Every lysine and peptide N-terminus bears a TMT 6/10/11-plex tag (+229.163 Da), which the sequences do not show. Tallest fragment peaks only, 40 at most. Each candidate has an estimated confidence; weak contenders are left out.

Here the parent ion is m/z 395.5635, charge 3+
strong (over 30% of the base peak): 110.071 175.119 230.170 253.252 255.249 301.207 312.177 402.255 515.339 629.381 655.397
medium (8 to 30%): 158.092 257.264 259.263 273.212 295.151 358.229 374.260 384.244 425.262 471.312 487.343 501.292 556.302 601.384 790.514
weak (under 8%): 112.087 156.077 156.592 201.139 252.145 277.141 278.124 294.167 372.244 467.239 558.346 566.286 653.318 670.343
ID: ATLNMLHR, firm, 99%
PTMs: only the fixed ones | Chemical formula: C48[13C]4H90N15[15N]O13S | Monoisotopic mass: 1183.6699 Da | Error: -1.0 ppm | Share of listed intensity explained: 71% | Bond coverage: 7 of 7 | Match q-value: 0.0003 | Protein's organism: Pisum sativum | Precursor neutral mass: 1183.669 Da
Marked peaks:
- 402.255: b(2)
- 175.119: y(1)
- 301.207: b(1)
- 110.071: immonium H
- 312.177: y(2)
- 629.381: b(4)
- 230.170: tag ion
- 515.339: b(3)
- 425.262: y(3)
- 374.260: a(2)
- 273.212: a(1)
- 295.151: y(2)-NH3
- 556.302: y(4)
- 158.092: y(1)-NH3
- 487.343: a(3)
- 384.244: b(2)-H2O
- 601.384: a(4)
- 670.343: y(5)
- 294.167: y(2)-H2O
- 112.087: immonium R-NH3
- 653.318: y(5)-NH3
- 156.592: y(2)++

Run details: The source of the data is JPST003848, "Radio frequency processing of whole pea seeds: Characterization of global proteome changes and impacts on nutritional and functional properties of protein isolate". The sample derives from Lathyrus oleraceus subsp. oleraceus. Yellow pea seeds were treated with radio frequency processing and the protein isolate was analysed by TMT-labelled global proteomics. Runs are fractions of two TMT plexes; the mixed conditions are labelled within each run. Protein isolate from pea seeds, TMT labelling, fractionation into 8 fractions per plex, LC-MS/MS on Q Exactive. Proteins were cut into peptides with trypsin. The mass spectrometer was Q Exactive.